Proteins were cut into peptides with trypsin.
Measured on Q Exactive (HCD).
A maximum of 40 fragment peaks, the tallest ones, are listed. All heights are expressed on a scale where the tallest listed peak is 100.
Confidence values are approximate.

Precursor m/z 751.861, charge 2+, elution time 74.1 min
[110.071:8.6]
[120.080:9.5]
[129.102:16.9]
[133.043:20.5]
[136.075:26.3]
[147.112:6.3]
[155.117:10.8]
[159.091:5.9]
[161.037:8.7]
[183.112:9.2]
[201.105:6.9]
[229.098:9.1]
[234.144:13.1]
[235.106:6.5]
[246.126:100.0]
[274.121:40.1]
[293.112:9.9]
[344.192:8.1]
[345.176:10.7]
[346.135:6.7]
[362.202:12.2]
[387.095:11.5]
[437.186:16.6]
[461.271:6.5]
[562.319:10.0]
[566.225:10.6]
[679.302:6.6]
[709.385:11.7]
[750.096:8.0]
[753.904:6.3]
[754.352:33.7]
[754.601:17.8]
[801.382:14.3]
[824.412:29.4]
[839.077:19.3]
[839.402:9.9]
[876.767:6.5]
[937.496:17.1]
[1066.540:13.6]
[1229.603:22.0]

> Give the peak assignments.
120.080 [imm(F)], 129.102 [y1-H2O], 133.043 [a1], 136.075 [imm(Y)], 147.112 [y1], 234.144 [y2], 246.126 [a2], 274.121 [b2], 293.112 [internal YE], 344.192 [y3-H2O], 345.176 [y3-NH3], 362.202 [y3], 437.186 [b3], 461.271 [y4], 562.319 [y5], 566.225 [b4], 709.385 [y6], 824.412 [y7], 937.496 [y8], 1066.540 [y9], 1229.603 [y10]

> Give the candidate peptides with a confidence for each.
* C[Carbamidomethyl]LYELN[Deamidated]FTVQSK (confidence 99%)